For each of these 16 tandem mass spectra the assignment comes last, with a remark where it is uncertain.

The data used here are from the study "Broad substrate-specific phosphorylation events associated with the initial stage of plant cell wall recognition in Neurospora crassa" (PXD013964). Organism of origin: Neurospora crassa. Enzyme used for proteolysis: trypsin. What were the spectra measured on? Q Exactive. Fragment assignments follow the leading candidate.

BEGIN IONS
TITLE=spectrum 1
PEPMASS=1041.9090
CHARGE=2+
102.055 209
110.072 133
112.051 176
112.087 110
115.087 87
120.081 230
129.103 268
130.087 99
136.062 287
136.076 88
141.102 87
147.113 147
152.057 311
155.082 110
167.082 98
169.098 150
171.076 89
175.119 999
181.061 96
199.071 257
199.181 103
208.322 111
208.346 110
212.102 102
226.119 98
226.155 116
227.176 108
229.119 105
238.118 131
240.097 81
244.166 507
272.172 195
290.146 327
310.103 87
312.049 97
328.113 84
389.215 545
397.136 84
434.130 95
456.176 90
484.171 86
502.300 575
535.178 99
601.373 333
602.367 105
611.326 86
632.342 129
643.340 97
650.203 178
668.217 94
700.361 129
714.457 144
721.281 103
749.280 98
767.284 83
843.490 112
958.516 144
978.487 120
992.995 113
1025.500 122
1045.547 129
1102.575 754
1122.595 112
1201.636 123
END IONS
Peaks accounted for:
* 175.119 = y_1
* 290.146 = y_2
* 389.215 = y_3
* 502.300 = y_4
* 601.373 = y_5
* 714.457 = y_6
* 843.490 = y_7
* 958.516 = y_8
* 1045.547 = y_9
* 1102.575 = y_10
* 1201.636 = y_11
* 199.071 = b_2-H3PO4
* 328.113 = b_3-H3PO4
* 102.055 = a_1
* 112.087 = immonium R-NH3
Leading candidate: ES(ph)ESS(ph)SDVGSDEIVIVDR
Probability correct: 20%
Close rivals: ES(ph)ESSS(ph)DVGSDEIVIVDR (20%); ESES(ph)S(ph)SDVGSDEIVIVDR (20%); ESESS(ph)S(ph)DVGSDEIVIVDR (15%)
Positional isomers that this scan does not fully resolve.

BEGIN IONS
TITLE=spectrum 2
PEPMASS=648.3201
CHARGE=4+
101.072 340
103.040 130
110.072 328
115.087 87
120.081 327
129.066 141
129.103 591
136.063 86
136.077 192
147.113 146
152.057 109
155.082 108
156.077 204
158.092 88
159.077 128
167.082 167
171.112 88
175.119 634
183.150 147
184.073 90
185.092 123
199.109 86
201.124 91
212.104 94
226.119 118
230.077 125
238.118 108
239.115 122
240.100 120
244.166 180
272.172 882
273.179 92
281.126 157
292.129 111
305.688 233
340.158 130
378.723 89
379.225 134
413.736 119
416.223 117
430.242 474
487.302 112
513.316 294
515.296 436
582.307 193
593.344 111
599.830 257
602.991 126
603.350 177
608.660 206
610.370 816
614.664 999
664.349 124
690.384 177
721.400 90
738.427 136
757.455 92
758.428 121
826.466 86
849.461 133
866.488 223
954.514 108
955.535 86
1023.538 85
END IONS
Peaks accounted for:
* 175.119 = y_1
* 513.316 = y_4
* 610.370 = y_5
* 305.688 = y_5^2
* 738.427 = y_6
* 866.488 = y_7
* 159.077 = b_2
* 158.092 = y_1-NH3
* 593.344 = y_5-NH3
* 721.400 = y_6-NH3
* 849.461 = y_7-NH3
* 101.072 = immonium Q
* 110.072 = immonium H
Leading candidate: TGS(ph)PNLGPTHMPQNLVQQPPIQR
Probability correct: 65%
Close rivals: TGSPNLGPT(ph)HMPQNLVQQPPIQR (25%)
Positional isomers that this scan does not fully resolve.
Source protein: BZIP transcription factor (NCU00223, U9W3A7)

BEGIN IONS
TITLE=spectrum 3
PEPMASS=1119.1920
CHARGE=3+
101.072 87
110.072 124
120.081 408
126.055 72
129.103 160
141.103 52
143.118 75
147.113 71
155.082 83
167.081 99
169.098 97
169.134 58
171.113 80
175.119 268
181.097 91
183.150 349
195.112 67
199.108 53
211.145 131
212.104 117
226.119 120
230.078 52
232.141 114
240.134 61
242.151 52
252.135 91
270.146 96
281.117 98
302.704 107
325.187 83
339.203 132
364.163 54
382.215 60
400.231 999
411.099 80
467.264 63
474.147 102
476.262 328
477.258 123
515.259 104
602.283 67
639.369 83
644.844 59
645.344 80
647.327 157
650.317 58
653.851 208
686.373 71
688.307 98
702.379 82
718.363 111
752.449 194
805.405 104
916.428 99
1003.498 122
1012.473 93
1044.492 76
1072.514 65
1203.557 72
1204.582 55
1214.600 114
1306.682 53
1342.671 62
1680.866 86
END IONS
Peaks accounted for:
* 175.119 = y_1
* 400.231 = y_3
* 515.259 = y_4
* 916.428 = y_7
* 1044.492 = y_8
* 1214.600 = y_10
* 1342.671 = y_11
* 1680.866 = y_14
* 155.082 = b_2
* 325.187 = b_4
* 382.215 = b_5
* 650.317 = b_7
* 1012.473 = b_10
* 339.203 = internal PIQ
* 467.264 = internal PIQQ
* 101.072 = immonium Q
* 110.072 = immonium H
* 120.081 = immonium F
Leading candidate: GPVAGHMSQFTS(ph)PNLAPIQQGLQC(cam)QLDPQR
Probability correct: 75%
Close rivals: GPVAGHMSQFT(ph)SPNLAPIQQGLQC(cam)QLDPQR (15%)
Positional isomers that this scan does not fully resolve.
Source protein: Uncharacterized protein (NCU01944, Q7SDZ2)

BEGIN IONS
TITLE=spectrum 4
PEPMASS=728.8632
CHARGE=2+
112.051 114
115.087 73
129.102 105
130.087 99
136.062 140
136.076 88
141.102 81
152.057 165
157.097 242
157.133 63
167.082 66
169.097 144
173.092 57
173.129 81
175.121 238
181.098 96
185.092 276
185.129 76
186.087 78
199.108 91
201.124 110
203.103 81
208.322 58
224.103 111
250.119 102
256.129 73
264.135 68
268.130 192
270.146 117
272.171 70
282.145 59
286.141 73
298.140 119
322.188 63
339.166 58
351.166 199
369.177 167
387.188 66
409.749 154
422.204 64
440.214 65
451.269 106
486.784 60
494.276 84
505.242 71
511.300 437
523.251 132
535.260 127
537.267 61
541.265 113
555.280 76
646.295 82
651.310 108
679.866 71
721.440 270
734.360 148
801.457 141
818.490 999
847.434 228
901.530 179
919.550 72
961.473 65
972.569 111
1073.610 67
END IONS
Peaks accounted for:
* 175.121 = y_1
* 511.300 = y_5
* 721.440 = y_7
* 818.490 = y_8
* 409.749 = y_8^2
* 185.092 = b_2
* 286.141 = b_3
* 387.188 = b_4
* 494.276 = y_5-NH3
* 801.457 = y_8-NH3
* 901.530 = y_9-H3PO4
* 451.269 = y_9-H3PO4^2
* 972.569 = y_10-H3PO4
* 486.784 = y_10-H3PO4^2
* 1073.610 = y_11-H3PO4
* 167.082 = b_2-H2O
* 268.130 = b_3-H2O
* 369.177 = b_4-H2O
* 440.214 = b_5-H2O
* 541.265 = b_6-H3PO4
* 157.097 = a_2
* 141.102 = internal PA-CO
* 169.097 = internal PA
* 173.092 = internal TA
* 181.098 = internal PT-H2O
* 199.108 = internal PT
* 203.103 = internal TT
Leading candidate: SPTTAT(ph)PPLPPAAR
Probability correct: 99%
Modifications: phosphorylation on T6
Theoretical neutral mass: 1455.7123 Da
Source protein: EF hand domain-containing protein (NCU09469, Q7SC12)

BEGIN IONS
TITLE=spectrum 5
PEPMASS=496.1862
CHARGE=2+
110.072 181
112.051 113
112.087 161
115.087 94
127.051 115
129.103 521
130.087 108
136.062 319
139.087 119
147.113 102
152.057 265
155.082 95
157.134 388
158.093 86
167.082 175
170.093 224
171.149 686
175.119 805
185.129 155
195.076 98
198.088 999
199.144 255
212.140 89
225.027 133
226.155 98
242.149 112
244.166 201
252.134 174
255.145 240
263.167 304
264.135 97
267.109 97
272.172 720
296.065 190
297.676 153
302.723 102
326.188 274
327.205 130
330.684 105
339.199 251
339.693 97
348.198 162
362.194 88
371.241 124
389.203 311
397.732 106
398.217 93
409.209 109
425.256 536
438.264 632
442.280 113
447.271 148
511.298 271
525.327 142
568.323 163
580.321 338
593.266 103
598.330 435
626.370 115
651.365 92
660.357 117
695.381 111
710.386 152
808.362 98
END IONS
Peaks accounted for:
* 175.119 = y_1
* 272.172 = y_2
* 371.241 = y_3
* 442.280 = y_4
* 225.027 = b_2
* 296.065 = b_3
* 158.093 = y_1-NH3
* 255.145 = y_2-NH3
* 425.256 = y_4-NH3
* 511.298 = y_5-H3PO4
* 598.330 = y_6-H3PO4
* 127.051 = b_2-H3PO4
* 198.088 = b_3-H3PO4
* 112.087 = immonium R-NH3
Leading candidate: S(ph)GASS(ph)AVPR
Probability correct: 95%
Close rivals: S(ph)GAS(ph)SAVPR (5%)
Positional isomers that this scan does not fully resolve.
Modifications: phosphorylation on S1 and phosphorylation on S5
Theoretical neutral mass: 990.3573 Da
Source protein: Uncharacterized protein (NCU00541, V5IQL3)

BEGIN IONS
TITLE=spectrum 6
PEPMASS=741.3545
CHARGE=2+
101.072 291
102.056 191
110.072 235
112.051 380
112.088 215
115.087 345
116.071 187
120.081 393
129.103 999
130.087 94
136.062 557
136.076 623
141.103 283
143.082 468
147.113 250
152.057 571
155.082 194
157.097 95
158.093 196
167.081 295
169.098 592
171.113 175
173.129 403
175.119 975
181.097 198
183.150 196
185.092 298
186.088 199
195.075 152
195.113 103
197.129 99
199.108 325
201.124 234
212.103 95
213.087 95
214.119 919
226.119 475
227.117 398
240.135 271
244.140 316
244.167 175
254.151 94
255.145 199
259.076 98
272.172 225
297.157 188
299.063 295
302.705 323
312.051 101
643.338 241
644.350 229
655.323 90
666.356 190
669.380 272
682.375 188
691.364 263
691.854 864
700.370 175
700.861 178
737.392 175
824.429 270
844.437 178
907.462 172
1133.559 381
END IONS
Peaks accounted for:
* 175.119 = y_1
* 666.356 = y_6
* 737.392 = y_7
* 824.429 = y_8
* 143.082 = b_2
* 214.119 = b_3
* 158.093 = y_1-NH3
* 907.462 = y_9-CH4SO
* 1133.559 = y_11-CH4SO
* 115.087 = a_2
* 240.135 = internal AAP
* 102.056 = immonium E
* 112.088 = immonium R-NH3
* 136.076 = immonium Y
Leading candidate: AAAAPEM(ox)SAASLYGR
Probability correct: 90%
Modifications: oxidation on M7
Theoretical neutral mass: 1480.6980 Da
Source protein: Mitochondrial phosphate carrier protein (NCU05390, Q1K8S4)

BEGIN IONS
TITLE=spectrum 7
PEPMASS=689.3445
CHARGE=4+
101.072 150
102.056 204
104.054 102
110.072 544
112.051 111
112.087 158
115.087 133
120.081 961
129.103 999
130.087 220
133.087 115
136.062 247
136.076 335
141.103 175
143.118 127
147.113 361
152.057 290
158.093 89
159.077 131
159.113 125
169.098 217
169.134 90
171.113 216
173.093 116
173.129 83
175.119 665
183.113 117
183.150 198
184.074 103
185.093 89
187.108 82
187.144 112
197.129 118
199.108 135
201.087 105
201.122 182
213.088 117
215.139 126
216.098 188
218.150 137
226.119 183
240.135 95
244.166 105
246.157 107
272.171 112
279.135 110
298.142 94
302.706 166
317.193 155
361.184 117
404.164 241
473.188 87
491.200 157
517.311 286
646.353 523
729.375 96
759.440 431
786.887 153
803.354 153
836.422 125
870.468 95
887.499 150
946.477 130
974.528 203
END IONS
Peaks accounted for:
* 175.119 = y_1
* 361.184 = y_3
* 803.354 = y_7
* 786.887 = y_14^2
* 836.422 = y_15^2
* 199.108 = b_2
* 158.093 = y_1-NH3
* 171.113 = a_2
* 102.056 = immonium E
* 112.087 = immonium R-NH3
Leading candidate: TPAEIEEANKVNVATLRDPETDADR
Probability correct: 90%
Modifications: none
Theoretical neutral mass: 2753.3468 Da
Source protein: Cytochrome b-c1 complex subunit Rieske, mitochondrial (fes-1, P07056)

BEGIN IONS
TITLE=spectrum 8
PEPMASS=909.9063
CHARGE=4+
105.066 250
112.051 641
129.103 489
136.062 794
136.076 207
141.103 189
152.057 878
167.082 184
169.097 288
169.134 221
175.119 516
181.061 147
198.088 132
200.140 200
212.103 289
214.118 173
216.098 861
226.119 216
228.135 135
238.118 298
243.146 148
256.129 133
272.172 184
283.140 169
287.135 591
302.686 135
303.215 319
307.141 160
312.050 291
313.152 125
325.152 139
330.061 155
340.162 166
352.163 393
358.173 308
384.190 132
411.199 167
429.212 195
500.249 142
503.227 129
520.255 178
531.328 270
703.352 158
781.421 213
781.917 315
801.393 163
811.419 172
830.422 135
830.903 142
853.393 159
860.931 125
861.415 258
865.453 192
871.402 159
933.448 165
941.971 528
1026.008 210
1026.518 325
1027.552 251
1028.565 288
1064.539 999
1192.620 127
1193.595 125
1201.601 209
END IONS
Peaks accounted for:
* 175.119 = y_1
* 303.215 = y_2
* 531.328 = y_4
* 1064.539 = y_9
* 1192.620 = y_10
* 941.971 = y_17^2
* 1026.008 = y_19^2
* 216.098 = b_2
* 287.135 = b_3
* 358.173 = b_4
* 429.212 = b_5
* 500.249 = b_6
* 933.448 = y_17-NH3^2
* 1201.601 = y_23-H3PO4^2
* 198.088 = b_2-H2O
* 340.162 = b_4-H2O
* 411.199 = b_5-H2O
* 871.402 = b_11-H3PO4
* 214.118 = internal AAA
* 238.118 = internal PAS-H2O
* 256.129 = internal PAS
* 283.140 = internal APN
* 136.076 = immonium Y
* 1026.518 = y_19^2 isotope
Leading candidate: SQAAAASGASS(ph)PAPNAS(ph)PAPASSAYNKPYTGDVEKR
Probability correct: 55%
Close rivals: SQAAAASGAS(ph)SPAPNAS(ph)PAPASSAYNKPYTGDVEKR (20%); SQAAAAS(ph)GASSPAPNAS(ph)PAPASSAYNKPYTGDVEKR (5%)
Positional isomers that this scan does not fully resolve.
Source protein: Transcription elongation factor (NCU02563, Q7SHQ2)

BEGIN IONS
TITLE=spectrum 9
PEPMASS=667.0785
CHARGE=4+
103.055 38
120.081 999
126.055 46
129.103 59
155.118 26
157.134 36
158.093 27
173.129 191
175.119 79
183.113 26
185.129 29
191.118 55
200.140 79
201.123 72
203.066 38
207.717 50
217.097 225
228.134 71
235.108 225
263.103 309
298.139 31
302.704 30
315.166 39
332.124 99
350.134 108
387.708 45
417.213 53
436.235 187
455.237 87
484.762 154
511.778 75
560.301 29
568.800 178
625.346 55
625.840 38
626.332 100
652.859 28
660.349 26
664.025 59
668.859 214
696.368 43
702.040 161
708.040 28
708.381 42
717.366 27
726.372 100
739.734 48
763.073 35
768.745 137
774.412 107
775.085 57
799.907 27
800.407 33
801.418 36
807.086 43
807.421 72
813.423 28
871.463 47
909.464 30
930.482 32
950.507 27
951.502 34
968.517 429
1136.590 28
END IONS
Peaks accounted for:
* 175.119 = y_1
* 1136.590 = y_9
* 568.800 = y_9^2
* 200.140 = b_2
* 774.412 = b_7
* 387.708 = b_7^2
* 158.093 = y_1-NH3
* 183.113 = b_2-NH3
Leading candidate: KAMC(cam)LGLNRDPDASM(ox)PIYQAELR
Probability correct: 60%

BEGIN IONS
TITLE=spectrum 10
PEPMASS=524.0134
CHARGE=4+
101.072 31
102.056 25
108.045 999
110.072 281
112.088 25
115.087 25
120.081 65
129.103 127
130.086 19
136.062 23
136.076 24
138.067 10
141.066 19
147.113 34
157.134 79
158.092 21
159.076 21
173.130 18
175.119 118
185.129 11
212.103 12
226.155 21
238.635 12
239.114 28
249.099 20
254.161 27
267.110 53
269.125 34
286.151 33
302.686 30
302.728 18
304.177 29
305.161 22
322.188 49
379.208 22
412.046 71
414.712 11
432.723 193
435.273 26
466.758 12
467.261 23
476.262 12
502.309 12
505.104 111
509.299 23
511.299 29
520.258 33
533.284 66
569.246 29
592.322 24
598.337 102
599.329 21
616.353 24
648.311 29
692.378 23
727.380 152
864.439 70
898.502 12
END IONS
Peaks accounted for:
* 175.119 = y_1
* 322.188 = y_2
* 379.208 = y_3
* 476.262 = y_4
* 238.635 = y_4^2
* 533.284 = y_5
* 648.311 = y_6
* 286.151 = b_2
* 511.299 = b_4
* 158.092 = y_1-NH3
* 304.177 = y_2-H2O
* 305.161 = y_2-NH3
* 269.125 = b_2-NH3
* 102.056 = a_1
* 101.072 = immonium Q
* 112.088 = immonium R-NH3
* 120.081 = immonium F
Leading candidate: ERPKS(ph)PTQLAEKDGPGFR
Probability correct: 55%
Close rivals: ERPKSPT(ph)QLAEKDGPGFR (35%)
Positional isomers that this scan does not fully resolve.
Source protein: HECT domain-containing protein (NCU04024, Q1K606)

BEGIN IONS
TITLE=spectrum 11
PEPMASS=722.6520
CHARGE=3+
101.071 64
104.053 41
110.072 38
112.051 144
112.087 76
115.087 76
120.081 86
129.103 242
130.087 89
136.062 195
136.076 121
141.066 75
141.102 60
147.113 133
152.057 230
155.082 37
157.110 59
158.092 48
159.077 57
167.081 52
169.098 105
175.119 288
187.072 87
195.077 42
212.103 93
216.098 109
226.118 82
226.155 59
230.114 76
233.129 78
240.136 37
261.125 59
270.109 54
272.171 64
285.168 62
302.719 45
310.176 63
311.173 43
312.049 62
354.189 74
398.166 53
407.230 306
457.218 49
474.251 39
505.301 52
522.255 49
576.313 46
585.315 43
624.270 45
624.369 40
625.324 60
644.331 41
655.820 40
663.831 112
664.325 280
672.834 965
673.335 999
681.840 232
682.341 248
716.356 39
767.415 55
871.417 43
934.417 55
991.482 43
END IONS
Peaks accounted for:
* 147.113 = y_1
* 310.176 = y_2
* 407.230 = y_3
* 522.255 = y_4
* 187.072 = b_2
* 129.103 = y_1-H2O
* 130.087 = y_1-NH3
* 934.417 = y_8-H3PO4
* 644.331 = y_11-H3PO4^2
* 270.109 = b_3-H2O
* 398.166 = b_4-H2O
* 716.356 = b_13-H3PO4^2
* 159.077 = a_2
* 101.071 = immonium Q
* 136.076 = immonium Y
Leading candidate: ADTQVVS(ph)PKKS(ph)LDDDPYK
Probability correct: 80%
Close rivals: ADT(ph)QVVSPKKS(ph)LDDDPYK (10%)
Positional isomers that this scan does not fully resolve.
Source protein: Multidrug resistance protein MDR (NCU07546, Q7RVS1)

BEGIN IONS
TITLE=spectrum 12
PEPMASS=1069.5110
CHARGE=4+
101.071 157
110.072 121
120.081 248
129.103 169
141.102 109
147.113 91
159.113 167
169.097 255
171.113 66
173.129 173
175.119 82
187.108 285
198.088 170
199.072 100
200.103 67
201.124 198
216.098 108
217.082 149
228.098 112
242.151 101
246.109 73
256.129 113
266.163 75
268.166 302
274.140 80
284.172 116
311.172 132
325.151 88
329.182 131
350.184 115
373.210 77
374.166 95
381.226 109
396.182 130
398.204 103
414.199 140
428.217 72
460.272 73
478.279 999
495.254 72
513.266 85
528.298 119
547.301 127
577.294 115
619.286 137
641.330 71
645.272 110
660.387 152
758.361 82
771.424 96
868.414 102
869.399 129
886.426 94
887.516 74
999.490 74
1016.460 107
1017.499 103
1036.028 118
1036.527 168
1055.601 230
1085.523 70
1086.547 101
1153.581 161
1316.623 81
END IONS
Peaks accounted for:
* 147.113 = y_1
* 284.172 = y_2
* 381.226 = y_3
* 478.279 = y_4
* 645.272 = y_5
* 758.361 = y_6
* 886.426 = y_7
* 1153.581 = y_10
* 577.294 = y_10^2
* 187.108 = b_2
* 373.210 = b_4
* 129.103 = y_1-H2O
* 266.163 = y_2-H2O
* 460.272 = y_4-H2O
* 547.301 = y_5-H3PO4
* 660.387 = y_6-H3PO4
* 868.414 = y_7-H2O
* 869.399 = y_7-NH3
* 887.516 = y_8-H3PO4
* 1055.601 = y_10-H3PO4
* 1036.028 = y_19-H3PO4^2
* 1316.623 = y_24-H3PO4^2
* 169.097 = b_2-H2O
* 268.166 = b_3-H2O
* 513.266 = b_6-H2O
* 641.330 = b_7-H2O
* 1086.547 = b_12-H2O
* 159.113 = a_2
* 171.113 = internal AV
* 173.129 = internal LS-CO
* 198.088 = internal QS-H2O
* 199.072 = internal SE-H2O
* 200.103 = internal AQ
* 201.124 = internal LS
* 216.098 = internal QS
* 217.082 = internal SE
* 228.098 = internal SSA-H2O
* 242.151 = internal LQ
* 246.109 = internal SSA
* 256.129 = internal SVS-H2O
* 274.140 = internal SVS
* 311.172 = internal SLQ-H2O
* 329.182 = internal SLQ
* 374.166 = internal SSAQ
* 101.071 = immonium Q
* 110.072 = immonium H
* 1036.527 = y_19-H3PO4^2 isotope
Leading candidate: VSVSSAQSSALSLQSISESEEPTNSKEEETPAVQLS(ph)PPHK
Probability correct: 90%
Modifications: phosphorylation on S36
Theoretical neutral mass: 4274.0115 Da
Source protein: AMP-activated protein kinase glycogen-binding domain-containing protein (NCU06247, Q7SBR0)

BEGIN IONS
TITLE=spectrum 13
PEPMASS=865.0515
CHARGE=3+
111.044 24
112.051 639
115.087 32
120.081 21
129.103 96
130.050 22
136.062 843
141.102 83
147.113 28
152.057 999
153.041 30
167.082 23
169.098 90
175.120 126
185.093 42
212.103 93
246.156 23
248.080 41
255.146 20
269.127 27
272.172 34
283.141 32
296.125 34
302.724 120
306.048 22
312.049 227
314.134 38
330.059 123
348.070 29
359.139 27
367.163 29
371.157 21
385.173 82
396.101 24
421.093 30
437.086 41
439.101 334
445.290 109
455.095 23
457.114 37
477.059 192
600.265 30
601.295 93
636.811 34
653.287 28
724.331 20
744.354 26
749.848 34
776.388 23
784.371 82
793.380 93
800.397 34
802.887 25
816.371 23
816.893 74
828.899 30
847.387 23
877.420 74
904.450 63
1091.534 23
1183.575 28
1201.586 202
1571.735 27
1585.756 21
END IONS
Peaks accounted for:
* 175.120 = y_1
* 246.156 = y_2
* 445.290 = y_4
* 776.388 = y_7
* 904.450 = y_8
* 1201.586 = y_11
* 601.295 = y_11^2
* 636.811 = y_12^2
* 1585.756 = y_15
* 793.380 = y_15^2
* 828.899 = y_16^2
* 877.420 = y_17^2
* 1183.575 = y_11-H2O
* 784.371 = y_15-H2O^2
* 212.103 = b_3-H2O
* 283.141 = b_4-H2O
* 600.265 = b_7-H3PO4
* 115.087 = a_2
Leading candidate: AASASET(ph)AAPAPSEAPAEQESDKAAR
Probability correct: 35%
Close rivals: AAS(ph)ASETAAPAPSEAPAEQESDKAAR (30%); AASAS(ph)ETAAPAPSEAPAEQESDKAAR (25%)
Positional isomers that this scan does not fully resolve.
Source protein: PWWP domain-containing protein (crf4-3, Q7SH45)

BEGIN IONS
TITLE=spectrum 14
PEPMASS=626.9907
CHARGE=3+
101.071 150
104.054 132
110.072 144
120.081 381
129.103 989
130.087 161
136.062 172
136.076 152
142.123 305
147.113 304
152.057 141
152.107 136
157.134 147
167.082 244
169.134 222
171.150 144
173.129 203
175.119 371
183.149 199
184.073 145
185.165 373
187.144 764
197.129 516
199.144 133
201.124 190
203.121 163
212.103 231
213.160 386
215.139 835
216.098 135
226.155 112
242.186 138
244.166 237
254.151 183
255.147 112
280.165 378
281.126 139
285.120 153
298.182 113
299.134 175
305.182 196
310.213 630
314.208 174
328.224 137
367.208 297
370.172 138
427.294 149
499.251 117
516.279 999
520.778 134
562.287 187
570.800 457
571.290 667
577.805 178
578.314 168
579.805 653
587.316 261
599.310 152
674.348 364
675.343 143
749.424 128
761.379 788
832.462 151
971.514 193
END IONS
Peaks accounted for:
* 147.113 = y_1
* 305.182 = y_3
* 516.279 = y_5
* 587.316 = y_6
* 674.348 = y_7
* 761.379 = y_8
* 971.514 = y_10
* 215.139 = b_2
* 328.224 = b_3
* 427.294 = b_4
* 129.103 = y_1-H2O
* 130.087 = y_1-NH3
* 201.124 = y_2-NH3
* 499.251 = y_5-NH3
* 520.778 = y_11-H3PO4^2
* 197.129 = b_2-H2O
* 310.213 = b_3-H2O
* 187.144 = a_2
* 281.126 = internal PNS-H2O
* 299.134 = internal PNS
* 314.208 = internal TLV
* 370.172 = internal SAPN
Leading candidate: LTLVVTNS(ph)PLSSAPNSAK
Probability correct: 95%
Modifications: phosphorylation on S8
Theoretical neutral mass: 1877.9500 Da
Source protein: Uncharacterized protein (NCU07192, Q1K5V2)

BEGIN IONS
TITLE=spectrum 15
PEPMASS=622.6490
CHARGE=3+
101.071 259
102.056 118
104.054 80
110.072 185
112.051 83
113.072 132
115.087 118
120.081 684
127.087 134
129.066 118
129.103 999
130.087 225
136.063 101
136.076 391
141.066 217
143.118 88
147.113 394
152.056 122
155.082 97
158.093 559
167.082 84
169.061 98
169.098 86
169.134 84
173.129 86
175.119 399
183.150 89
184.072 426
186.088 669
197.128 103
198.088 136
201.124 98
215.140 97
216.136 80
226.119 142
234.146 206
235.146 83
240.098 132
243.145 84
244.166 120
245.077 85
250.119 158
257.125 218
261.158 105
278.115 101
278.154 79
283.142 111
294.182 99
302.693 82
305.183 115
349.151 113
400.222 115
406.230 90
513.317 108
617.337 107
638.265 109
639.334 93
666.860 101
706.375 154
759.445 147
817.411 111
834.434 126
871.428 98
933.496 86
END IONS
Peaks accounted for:
* 147.113 = y_1
* 234.146 = y_2
* 305.183 = y_3
* 406.230 = y_4
* 706.375 = y_8
* 834.434 = y_9
* 933.496 = y_10
* 666.860 = y_14^2
* 186.088 = b_2
* 257.125 = b_3
* 129.103 = y_1-H2O
* 130.087 = y_1-NH3
* 216.136 = y_2-H2O
* 817.411 = y_9-NH3
* 169.061 = b_2-NH3
* 240.098 = b_3-NH3
* 158.093 = a_2
* 349.151 = internal ANY
* 400.222 = internal VGDK
* 101.071 = immonium Q
* 136.076 = immonium Y
Leading candidate: NAANYVGDKVQGATATASK
Probability correct: 99%
Modifications: none
Theoretical neutral mass: 1864.9279 Da
Source protein: Glucose-repressible gene protein (grg-1, P22151)

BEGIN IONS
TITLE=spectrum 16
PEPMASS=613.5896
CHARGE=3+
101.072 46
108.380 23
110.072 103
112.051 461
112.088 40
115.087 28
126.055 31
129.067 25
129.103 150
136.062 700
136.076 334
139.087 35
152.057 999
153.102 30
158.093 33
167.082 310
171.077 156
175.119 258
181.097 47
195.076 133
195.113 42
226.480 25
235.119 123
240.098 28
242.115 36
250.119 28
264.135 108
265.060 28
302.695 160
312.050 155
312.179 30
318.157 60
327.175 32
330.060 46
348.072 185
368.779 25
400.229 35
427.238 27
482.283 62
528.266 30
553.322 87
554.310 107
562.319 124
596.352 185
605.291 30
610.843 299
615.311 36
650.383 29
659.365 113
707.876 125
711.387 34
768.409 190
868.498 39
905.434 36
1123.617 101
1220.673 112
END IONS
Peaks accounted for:
* 175.119 = y_1
* 312.179 = y_2
* 482.283 = y_4
* 553.322 = y_5
* 711.387 = y_7
* 768.409 = y_8
* 158.093 = y_1-NH3
* 110.072 = immonium H
* 112.088 = immonium R-NH3
* 136.076 = immonium Y
Leading candidate: YS(ph)S(ph)TASTNVGSAAAVHR
Probability correct: 15%
Close rivals: YS(ph)STAS(ph)TNVGSAAAVHR (15%); YS(ph)ST(ph)ASTNVGSAAAVHR (10%); YSS(ph)TAS(ph)TNVGSAAAVHR (10%)
Positional isomers that this scan does not fully resolve.